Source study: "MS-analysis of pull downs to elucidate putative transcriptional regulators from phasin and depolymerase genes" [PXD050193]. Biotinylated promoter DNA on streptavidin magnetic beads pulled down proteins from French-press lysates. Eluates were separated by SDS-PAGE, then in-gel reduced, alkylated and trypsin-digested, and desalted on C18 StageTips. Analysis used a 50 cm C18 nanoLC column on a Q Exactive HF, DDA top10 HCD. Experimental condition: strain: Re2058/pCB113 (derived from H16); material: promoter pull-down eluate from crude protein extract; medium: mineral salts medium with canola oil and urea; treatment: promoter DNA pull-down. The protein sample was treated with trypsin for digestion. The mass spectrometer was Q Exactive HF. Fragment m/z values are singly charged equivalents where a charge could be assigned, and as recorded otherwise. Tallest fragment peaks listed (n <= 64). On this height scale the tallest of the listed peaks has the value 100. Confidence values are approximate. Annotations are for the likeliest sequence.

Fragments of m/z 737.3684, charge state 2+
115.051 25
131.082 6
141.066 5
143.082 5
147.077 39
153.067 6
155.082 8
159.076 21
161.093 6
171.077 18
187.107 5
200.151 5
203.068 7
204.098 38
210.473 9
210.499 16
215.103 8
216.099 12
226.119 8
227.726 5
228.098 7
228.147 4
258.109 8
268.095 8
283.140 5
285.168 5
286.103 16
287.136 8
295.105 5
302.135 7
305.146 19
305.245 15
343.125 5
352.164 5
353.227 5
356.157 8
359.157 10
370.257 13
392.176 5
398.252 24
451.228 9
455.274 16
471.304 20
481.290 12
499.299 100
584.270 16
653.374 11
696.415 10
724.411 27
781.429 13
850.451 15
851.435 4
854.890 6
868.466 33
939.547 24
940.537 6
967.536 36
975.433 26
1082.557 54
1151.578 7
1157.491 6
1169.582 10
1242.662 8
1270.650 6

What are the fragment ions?
499.299 is b5, 1082.557 is b12, 147.077 is y2, 204.098 is y3, 967.536 is b11, 868.466 is b10, 724.411 is b8, 975.433 is y12, 115.051 is int(GG), 398.252 is b4, 159.076 is int(TG), 471.304 is a5, 305.146 is y4, 850.451 is b10-H2O, 370.257 is a4, 781.429 is b9, 216.099 is int(AGS), 481.290 is b5-H2O, 653.374 is b7, 696.415 is a8, 359.157 is int(GSVD), 1169.582 is b13, 287.136 is y4-H2O, 215.103 is int(VD), 226.119 is int(PGA), 155.082 is int(PG), 302.135 is int(SVD), 203.068 is int(DS), 1151.578 is b13-H2O, 1270.650 is b14, 131.082 is int(TG-CO), 285.168 is b3, 200.151 is a2, 392.176 is y5, 283.140 is int(PGAG), 141.066 is int(TG-H2O), 187.107 is int(SV), 851.435 is b10-NH3, 228.147 is b2

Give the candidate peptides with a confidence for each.
RAGITPGAGSVDSTGGA
Reliability: high

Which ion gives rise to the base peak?
The peak at m/z 499.299 is b5: the first 5 residues (RAGIT), charge 1+.

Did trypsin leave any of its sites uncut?
Uncut after R1; total 1.